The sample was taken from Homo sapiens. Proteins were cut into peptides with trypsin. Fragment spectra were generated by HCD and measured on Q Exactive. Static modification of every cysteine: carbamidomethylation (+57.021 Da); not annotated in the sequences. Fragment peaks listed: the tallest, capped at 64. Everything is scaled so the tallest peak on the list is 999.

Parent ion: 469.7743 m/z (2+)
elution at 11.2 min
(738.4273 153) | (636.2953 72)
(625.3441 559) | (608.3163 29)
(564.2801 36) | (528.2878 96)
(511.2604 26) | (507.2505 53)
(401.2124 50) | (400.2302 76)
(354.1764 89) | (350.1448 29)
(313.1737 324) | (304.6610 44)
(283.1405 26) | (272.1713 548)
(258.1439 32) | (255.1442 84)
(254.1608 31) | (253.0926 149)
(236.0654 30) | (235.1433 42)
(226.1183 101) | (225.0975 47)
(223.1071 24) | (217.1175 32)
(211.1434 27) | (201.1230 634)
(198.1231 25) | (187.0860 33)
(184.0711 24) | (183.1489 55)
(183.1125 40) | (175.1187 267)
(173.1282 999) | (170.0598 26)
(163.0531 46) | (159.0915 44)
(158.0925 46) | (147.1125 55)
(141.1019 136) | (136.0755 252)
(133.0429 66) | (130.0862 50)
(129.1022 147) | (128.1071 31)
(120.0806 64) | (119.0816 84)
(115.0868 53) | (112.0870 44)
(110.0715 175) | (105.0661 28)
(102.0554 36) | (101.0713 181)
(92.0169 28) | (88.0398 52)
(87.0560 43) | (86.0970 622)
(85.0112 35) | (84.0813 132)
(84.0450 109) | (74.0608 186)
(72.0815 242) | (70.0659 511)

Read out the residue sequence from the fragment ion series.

The precursor at m/z 469.7743 with charge 2+ has a neutral mass of 937.534 Da.

We read the y series from the C-terminus, starting from water plus a proton (19.018):
y1 175.1187: +156.1009 = R
y2 272.1713: +97.0526 = P
y3 400.2302: +128.0589 = Q
y4 528.2878: +128.0576 = Q
y5 625.3441: +97.0563 = P
y6 738.4273: +113.0832 = L/I
Last y -> MH+ (whole peptide): 200.11 = a gap that fits L/I + S, or T + V (order open)

So far the sequence reads [gap 200.11]LPQQPR, with masses in place of the unread parts. I and L are not distinguished.

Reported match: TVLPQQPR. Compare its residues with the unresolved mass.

200.11: TV, 200.116 by calculation
Whole peptide: calculated 937.535 Da, measured 937.534.

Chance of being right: 0.99
Peak identities:
* 70.0659 = Imm-P
* 72.0815 = Imm-V
* 74.0608 = a1
* 84.0450 = Imm-Q-NH3
* 86.0970 = Imm-L/I
* 101.0713 = Imm-Q
* 112.0870 = Imm-R-NH3
* 158.0925 = y1-NH3
* 173.1282 = a2
* 175.1187 = y1
* 183.1125 = b2-H2O
* 183.1489 = int LP-CO
* 198.1231 = int PQ-CO
* 201.1230 = b2
* 211.1434 = int LP
* 226.1183 = int PQ
* 254.1608 = y2-H2O
* 255.1442 = y2-NH3
* 272.1713 = y2
* 304.6610 = y5-NH3²⁺
* 313.1737 = y5²⁺
* 354.1764 = int PQQ
* 400.2302 = y3
* 511.2604 = y4-NH3
* 528.2878 = y4
* 608.3163 = y5-NH3
* 625.3441 = y5
* 738.4273 = y6